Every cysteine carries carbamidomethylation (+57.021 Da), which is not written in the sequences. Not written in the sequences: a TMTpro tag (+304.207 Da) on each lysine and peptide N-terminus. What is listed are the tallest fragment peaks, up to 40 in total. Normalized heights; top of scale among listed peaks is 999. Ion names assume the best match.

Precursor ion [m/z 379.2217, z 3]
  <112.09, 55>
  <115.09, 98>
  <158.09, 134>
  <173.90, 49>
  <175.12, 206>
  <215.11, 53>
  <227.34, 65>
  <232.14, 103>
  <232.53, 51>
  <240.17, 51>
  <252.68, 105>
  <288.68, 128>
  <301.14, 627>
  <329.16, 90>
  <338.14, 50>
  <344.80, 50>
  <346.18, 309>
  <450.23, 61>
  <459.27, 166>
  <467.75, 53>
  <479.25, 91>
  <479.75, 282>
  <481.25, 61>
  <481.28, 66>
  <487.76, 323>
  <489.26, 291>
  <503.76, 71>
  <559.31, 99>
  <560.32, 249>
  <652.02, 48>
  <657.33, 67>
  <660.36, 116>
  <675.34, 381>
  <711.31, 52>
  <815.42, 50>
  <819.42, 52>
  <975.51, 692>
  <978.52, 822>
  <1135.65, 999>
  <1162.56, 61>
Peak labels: 112.09 imm R-NH3 | 158.09 y_1-NH3 | 175.12 y_1 | 215.11 y_2-NH3 | 232.14 y_2 | 288.68 b_2++ | 329.16 y_3-NH3 | 346.18 y_3 | 459.27 y_4 | 481.28 b_6++ | 559.31 b_2-NH3 | 560.32 y_5 | 657.33 y_6-H2O | 660.36 b_3-NH3 | 675.34 y_6 | 1135.65 precursor
Putative peptide: RDTINGR (prob. 99%)
Formula: C40[13C]7H83N15[15N]2O15
Precursor error: +0.2 ppm
Share of listed intensity explained: 44%
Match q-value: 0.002
Measured neutral mass: 1134.643 Da

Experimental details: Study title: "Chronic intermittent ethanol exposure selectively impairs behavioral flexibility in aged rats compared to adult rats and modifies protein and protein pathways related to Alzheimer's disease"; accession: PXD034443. The sample material stems from Rattus norvegicus. Experimental condition: material: hippocampus; time: aged (70 weeks old at start); tmt mix: ethanol gavage and water gavage rats; fraction: 18. Cleaved with trypsin. Measured on Q Exactive HF.